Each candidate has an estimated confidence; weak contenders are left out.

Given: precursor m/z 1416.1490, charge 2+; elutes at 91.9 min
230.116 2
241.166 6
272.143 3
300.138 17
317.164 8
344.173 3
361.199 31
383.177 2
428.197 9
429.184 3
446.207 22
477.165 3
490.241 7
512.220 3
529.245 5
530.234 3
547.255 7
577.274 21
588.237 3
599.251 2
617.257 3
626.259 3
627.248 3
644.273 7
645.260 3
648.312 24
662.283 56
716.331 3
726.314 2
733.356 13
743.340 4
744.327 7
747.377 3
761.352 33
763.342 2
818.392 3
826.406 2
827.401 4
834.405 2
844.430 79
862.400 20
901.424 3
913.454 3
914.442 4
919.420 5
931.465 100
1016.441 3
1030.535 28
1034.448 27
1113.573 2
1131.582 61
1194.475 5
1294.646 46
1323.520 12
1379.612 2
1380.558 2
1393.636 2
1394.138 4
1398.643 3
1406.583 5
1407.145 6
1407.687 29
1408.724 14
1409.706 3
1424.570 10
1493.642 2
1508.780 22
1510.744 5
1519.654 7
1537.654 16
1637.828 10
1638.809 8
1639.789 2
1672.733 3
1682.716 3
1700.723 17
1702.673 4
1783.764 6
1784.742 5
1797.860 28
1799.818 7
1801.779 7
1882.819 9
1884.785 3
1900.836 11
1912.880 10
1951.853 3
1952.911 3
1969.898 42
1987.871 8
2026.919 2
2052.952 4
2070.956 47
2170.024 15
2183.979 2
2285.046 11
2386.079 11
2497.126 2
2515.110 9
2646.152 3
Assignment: [Carbamidomethyl]-KMETDVTGDC[Carbamidomethyl]ETLYTVSPVASEWR
Confidence in the match: 55%
Other possibilities: K[Carbamidomethyl]METDVTGDC[Carbamidomethyl]ETLYTVSPVASEWR - 15%
Peaks accounted for (top candidate):
ion	m/z
y_2	361.199
y_3	490.241
y_4	577.274
y_5	648.312
y_6	747.377
y_7	844.430
y_8	931.465
y_9	1030.535
y_10	1131.582
y_11	1294.646
y_13	1508.780
y_14	1637.828
y_15	1797.860
y_16	1912.880
y_17	1969.898
y_18	2070.956
y_19	2170.024
y_20	2285.046
y_21	2386.079
b_2	317.164
b_3	446.207
b_4	547.255
b_5	662.283
b_6	761.352
b_7	862.400
b_8	919.420
b_9	1034.448
b_10	1194.475
b_11	1323.520
b_12	1424.570
b_13	1537.654
b_14	1700.723
b_15	1801.779
b_16	1900.836
b_17	1987.871
b_19	2183.979
y_2-NH3	344.173
y_7-NH3	827.401
y_8-H2O	913.454
y_8-NH3	914.442
y_10-H2O	1113.573
y_18-H2O	2052.952
y_22-H2O	2497.126
b_2-NH3	300.138
b_3-H2O	428.197
b_3-NH3	429.184
b_4-H2O	529.245
b_4-NH3	530.234
b_5-H2O	644.273
b_5-NH3	645.260
b_6-H2O	743.340
b_6-NH3	744.327
b_9-H2O	1016.441
b_13-H2O	1519.654
b_14-H2O	1682.716
b_15-H2O	1783.764
b_15-NH3	1784.742
b_16-H2O	1882.819
a_6	733.356
a_7	834.405
a_14	1672.733
p-H2O++	1407.145
int(METD)	477.165

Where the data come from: Species of origin: Bombyx mori. Conditions of this sample: material: whole animal; time: egg, freshly laid (white); stage: egg. The peptides result from digestion with trypsin. Mass spectrometer: Orbitrap Exploris 480. Fragmentation method: HCD.